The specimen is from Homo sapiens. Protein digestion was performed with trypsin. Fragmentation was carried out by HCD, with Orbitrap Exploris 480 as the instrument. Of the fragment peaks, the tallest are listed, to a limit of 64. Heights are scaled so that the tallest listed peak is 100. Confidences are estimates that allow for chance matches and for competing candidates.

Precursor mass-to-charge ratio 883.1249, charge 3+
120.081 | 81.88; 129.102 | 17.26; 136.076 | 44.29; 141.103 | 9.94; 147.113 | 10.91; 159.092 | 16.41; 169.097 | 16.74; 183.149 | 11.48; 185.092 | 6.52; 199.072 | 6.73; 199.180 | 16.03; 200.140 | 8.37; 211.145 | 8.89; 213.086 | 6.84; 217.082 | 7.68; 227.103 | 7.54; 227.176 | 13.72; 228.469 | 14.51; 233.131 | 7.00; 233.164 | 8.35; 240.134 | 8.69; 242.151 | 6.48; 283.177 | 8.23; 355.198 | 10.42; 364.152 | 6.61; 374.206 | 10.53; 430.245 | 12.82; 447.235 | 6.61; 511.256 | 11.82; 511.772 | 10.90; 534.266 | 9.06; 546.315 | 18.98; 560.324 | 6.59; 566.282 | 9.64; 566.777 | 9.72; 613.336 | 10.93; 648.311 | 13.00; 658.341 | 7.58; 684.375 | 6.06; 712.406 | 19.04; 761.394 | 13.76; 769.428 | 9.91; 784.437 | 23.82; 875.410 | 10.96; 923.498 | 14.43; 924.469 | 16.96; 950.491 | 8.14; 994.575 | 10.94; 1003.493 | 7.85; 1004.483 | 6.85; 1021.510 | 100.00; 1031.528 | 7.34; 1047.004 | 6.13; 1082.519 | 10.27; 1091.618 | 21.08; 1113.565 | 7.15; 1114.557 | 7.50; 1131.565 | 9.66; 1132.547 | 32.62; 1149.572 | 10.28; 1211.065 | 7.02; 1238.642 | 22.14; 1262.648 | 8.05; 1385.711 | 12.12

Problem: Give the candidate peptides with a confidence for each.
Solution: APAPLYVGPGVSEFIQPYLNSHYK (99%)

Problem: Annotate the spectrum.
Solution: 147.113 y1, 447.235 y3, 534.266 y4, 648.311 y5, 761.394 y6, 1021.510 y8, 511.256 y8++, 1149.572 y9, 1262.648 y10, 169.097 b2, 240.134 b3, 613.336 b6, 712.406 b7, 769.428 b8, 923.498 b10, 1238.642 b13, 1385.711 b14, 129.102 y1-H2O, 1003.493 y8-H2O, 1004.483 y8-NH3, 1131.565 y9-H2O, 1132.547 y9-NH3, 566.282 y9-H2O++, 566.777 y9-NH3++, 141.103 a2, 183.149 int. PL-CO, 199.072 int. SE-H2O, 211.145 int. PL, 217.082 int. SE, 242.151 int. IQ, 364.152 int. SEF, 374.206 int. PLY, 120.081 imm F, 136.076 imm Y
Looks chimeric with: QVLVHWGFYPDSYDTWVHSNDVDAEIEDPPIPEKPWK (5+, m/z 882.62): 430.245 y3, 784.437 y6, 994.575 y8, 1091.618 y9